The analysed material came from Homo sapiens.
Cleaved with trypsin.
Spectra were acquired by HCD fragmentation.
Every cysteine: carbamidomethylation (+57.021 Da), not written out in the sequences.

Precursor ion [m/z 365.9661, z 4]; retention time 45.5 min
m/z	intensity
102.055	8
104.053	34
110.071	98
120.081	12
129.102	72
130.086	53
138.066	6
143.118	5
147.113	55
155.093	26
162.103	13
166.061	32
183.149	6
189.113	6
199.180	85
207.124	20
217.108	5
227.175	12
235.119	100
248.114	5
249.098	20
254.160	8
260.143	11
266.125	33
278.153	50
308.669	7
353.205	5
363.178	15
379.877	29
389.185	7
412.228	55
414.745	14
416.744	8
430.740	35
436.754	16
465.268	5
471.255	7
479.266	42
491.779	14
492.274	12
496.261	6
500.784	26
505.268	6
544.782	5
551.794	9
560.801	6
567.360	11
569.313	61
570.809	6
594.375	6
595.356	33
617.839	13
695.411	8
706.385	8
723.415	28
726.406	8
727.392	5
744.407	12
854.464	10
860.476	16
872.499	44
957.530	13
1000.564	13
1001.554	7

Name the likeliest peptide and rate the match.
LLPHQPRIVEMK, confident, 99%

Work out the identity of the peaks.
235.119 internal-PH
110.071 immonium H
199.180 a_2+
129.102 y_1-H2O+
569.313 y_9++
147.113 y_1+
412.228 y_10+++
130.086 y_1-NH3+
278.153 y_2+
872.499 y_7+
104.053 immonium M
266.125 internal-HQ
595.356 internal-PRIVE
379.877 y_9+++
500.784 y_8++
207.124 internal-PH-CO
436.754 y_7++
363.178 internal-PHQ
491.779 y_8-H2O++
1000.564 y_8+
617.839 y_10++
492.274 y_8-NH3++
227.175 b_2+
260.143 y_2-H2O+
254.160 internal-PR
102.055 immonium E
389.185 y_3-H2O+
560.801 y_9-NH3++

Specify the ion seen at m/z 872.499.
m/z 872.499: y_7+, the last 7 residues (PRIVEMK), charge 1+.

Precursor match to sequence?
theoretical_mz=365.9656; error=+1.3 ppm.

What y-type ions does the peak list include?
y1, y2, y7, y8, y9 and y10.

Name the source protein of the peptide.
Na(+)/H(+) exchange regulatory cofactor NHE-RF3 (PDZK1, Q5T2W1), residues 236 to 247; the same sequence is also encoded elsewhere (other genes: 1).